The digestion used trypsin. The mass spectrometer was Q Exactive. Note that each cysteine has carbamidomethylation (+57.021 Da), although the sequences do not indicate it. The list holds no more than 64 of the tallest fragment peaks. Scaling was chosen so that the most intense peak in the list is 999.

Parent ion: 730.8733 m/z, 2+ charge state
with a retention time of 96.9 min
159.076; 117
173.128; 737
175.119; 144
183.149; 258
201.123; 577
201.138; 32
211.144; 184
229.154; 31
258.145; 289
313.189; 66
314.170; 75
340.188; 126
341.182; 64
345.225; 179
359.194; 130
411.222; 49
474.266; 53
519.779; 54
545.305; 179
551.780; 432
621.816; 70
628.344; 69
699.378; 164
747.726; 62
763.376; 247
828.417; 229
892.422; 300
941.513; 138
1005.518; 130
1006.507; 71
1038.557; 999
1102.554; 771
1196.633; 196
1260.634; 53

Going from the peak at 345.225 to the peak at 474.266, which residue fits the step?
The distance between the peaks is 129.041, which fits the residue mass of glutamate (E), 129.043.

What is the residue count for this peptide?
14 amino acid residues.

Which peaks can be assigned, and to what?
175.119: y1+, 345.225: y3+, 474.266: y4+, 545.305: y5+, 763.376: y7+, 892.422: y8+, 1005.518: y9+, 1102.554: y10+, 551.780: y10++, 1260.634: y12+, 201.123: b2+, 258.145: b3+, 359.194: b4+, 628.344: y6-CH4SO+, 699.378: y7-CH4SO+, 828.417: y8-CH4SO+, 1038.557: y10-CH4SO+, 519.779: y10-CH4SO++, 1196.633: y12-CH4SO+, 621.816: y12-H2O++, 341.182: b4-H2O+, 173.128: a2+, 159.076: int(GT), 183.149: int(PL-CO), 211.144: int(PL), 314.170: int(LEA), 340.188: int(PLE), 411.222: int(PLEA)

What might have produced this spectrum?
SLGTPLEAM[Oxidation]AEAVR
Match probability: 0.99

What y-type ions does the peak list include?
y1, y3, y4, y5, y7, y8, y9, y10 and y12.